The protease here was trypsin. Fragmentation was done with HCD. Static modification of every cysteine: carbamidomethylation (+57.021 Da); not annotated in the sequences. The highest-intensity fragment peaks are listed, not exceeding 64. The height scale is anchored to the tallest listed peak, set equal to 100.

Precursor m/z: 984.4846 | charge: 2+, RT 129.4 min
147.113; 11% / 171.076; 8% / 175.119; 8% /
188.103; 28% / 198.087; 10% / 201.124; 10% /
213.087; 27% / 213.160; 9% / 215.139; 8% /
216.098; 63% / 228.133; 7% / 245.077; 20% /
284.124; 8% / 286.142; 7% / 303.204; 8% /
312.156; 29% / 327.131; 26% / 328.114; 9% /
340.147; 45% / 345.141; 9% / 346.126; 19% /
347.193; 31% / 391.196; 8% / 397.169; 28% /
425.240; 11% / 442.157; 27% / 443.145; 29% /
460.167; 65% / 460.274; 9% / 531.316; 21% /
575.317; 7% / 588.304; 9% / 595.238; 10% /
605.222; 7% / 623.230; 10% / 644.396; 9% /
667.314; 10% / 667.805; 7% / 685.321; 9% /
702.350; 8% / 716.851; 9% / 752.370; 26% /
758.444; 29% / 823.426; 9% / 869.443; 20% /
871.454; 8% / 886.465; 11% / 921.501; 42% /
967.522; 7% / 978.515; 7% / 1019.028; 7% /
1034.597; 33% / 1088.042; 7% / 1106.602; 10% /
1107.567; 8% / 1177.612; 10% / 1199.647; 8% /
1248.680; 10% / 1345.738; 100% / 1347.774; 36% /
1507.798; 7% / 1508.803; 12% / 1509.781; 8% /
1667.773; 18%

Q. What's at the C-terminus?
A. It is lysine (K).

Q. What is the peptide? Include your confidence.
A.
1) NTEDYPDVIYNLAIAEK (prob. 99%)

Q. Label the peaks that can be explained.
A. 147.113 y1, 188.103 a2, 198.087 b2-H2O, 213.087 internal PD, 213.160 internal VI, 216.098 b2, 228.133 internal NL, 245.077 internal ED, 312.156 internal PDV, 327.131 b3-H2O, 328.114 b3-NH3, 345.141 b3, 346.126 internal TED, 347.193 y3, 391.196 internal IYN, 425.240 internal PDVI, 442.157 b4-H2O, 443.145 b4-NH3, 460.167 b4, 460.274 y4, 531.316 y5, 588.304 internal PDVIY, 595.238 a5, 605.222 b5-H2O, 623.230 b5, 644.396 y6, 702.350 internal PDVIYN, 758.444 y7, 921.501 y8, 1034.597 y9, 1248.680 y11, 1345.738 y12, 1508.803 y13

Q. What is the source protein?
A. Soluble lytic murein transglycosylase (Bd2711, Q6MJQ8, Bdellovibrio bacteriovorus), residues 130 to 146.